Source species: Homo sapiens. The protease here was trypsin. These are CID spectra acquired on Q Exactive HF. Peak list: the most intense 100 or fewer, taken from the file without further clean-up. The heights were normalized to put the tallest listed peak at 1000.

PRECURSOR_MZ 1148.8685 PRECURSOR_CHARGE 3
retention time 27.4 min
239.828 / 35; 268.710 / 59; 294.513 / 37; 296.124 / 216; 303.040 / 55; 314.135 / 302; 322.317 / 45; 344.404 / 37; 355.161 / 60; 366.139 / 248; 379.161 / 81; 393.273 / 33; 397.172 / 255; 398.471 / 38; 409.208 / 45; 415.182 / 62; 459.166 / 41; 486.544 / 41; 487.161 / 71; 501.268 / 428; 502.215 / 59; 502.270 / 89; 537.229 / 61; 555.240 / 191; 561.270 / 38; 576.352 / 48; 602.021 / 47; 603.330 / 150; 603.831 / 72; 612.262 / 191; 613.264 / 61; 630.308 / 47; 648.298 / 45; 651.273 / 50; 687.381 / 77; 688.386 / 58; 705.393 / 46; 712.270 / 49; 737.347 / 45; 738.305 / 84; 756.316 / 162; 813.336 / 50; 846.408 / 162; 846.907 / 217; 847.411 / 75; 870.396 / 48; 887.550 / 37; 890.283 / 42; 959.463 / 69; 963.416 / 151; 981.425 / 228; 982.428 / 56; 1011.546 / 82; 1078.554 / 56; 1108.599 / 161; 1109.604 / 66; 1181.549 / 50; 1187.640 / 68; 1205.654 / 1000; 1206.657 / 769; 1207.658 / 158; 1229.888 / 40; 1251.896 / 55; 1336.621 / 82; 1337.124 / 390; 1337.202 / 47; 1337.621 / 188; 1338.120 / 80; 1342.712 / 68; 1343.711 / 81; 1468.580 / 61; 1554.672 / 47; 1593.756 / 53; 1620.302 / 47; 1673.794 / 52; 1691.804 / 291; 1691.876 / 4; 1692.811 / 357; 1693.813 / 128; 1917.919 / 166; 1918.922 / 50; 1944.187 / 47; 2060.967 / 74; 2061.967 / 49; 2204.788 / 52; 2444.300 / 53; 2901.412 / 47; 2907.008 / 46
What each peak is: y4 (501.27), y5 +E (630.31), y9 (1011.55), y10 +P (1108.60), y11 +P (1205.65), y11 2+ (603.33), y12 +H (1342.71), y15 +PC[Trioxidation]T (1691.80), y15 2+ (846.41), y19 (2060.97), y26 2+ (1336.62), y11-H2O (1187.64), y15-H2O (1673.79), b4-H2O (409.21), PES-H2O internal (296.12), PES internal (314.14), EPQ internal (355.16), PEST internal (415.18), PC[Trioxidation]TH internal (487.16), PESTS internal (502.22), PPGPVK internal (576.35), PQPC[Trioxidation]TH internal (712.27), y4 iso1 (502.27), y11 2+ iso1 (603.83), y15 2+ iso1 (846.91), y15 2+ iso2 (847.41), y10 iso1 (1109.60), y11 iso1 (1206.66), y11 iso2 (1207.66), y12 iso1 (1343.71), y15 iso1 (1692.81), y15 iso2 (1693.81), y19 iso1 (2061.97)
Peptide: SLPESTSAPASGPSDGSPQPC[Trioxidation]THPPGPVKEPQEK
Probability correct: 40%